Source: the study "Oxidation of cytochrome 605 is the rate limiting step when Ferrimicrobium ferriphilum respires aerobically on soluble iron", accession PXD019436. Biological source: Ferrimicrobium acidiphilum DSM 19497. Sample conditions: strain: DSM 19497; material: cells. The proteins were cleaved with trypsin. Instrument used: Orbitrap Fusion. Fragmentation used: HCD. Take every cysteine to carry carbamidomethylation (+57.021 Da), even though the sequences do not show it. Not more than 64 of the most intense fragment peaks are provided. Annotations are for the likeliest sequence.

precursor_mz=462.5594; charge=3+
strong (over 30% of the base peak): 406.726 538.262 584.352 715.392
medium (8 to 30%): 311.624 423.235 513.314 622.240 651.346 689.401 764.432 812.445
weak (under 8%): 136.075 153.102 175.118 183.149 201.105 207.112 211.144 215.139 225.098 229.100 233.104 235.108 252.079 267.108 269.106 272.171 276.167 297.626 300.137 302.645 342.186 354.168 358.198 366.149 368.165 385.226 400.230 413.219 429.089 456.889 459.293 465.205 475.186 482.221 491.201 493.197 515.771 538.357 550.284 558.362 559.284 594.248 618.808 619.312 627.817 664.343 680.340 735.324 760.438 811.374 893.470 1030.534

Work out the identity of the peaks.
175.118 y(1) +R, 276.167 y(2) +T, 423.235 y(3) +F, 538.262 y(4) +D, 651.346 y(5) +L, 764.432 y(6) +L, 893.470 y(7) +E, 1030.534 y(8) +H, 515.771 y(8) 2+, 559.284 y(9) 2+ +S, 627.817 y(10) 2+ +H, 269.106 b(2) +MH, 493.197 b(4) +SH, 622.240 b(5) +E, 311.624 b(5) 2+, 735.324 b(6) +L, 368.165 b(6) 2+, 482.221 b(8) 2+ +LD, 550.284 y(9)-H2O 2+, 618.808 y(10)-H2O 2+, 475.186 b(4)-H2O, 465.205 a(4), 594.248 a(5), 491.201 internal HSHE, 619.312 y(10)-H2O 2+ M+1

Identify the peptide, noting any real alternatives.
MHSHELLDFTR - near certain, 99%
Probably mixed in: LPMAIQPR [z=2] - 211.144 b(2), 272.171 y(2), 342.186 b(3), 400.230 y(3), 413.219 b(4), 513.314 y(4), 584.352 y(5), 715.392 y(6), 812.445 y(7)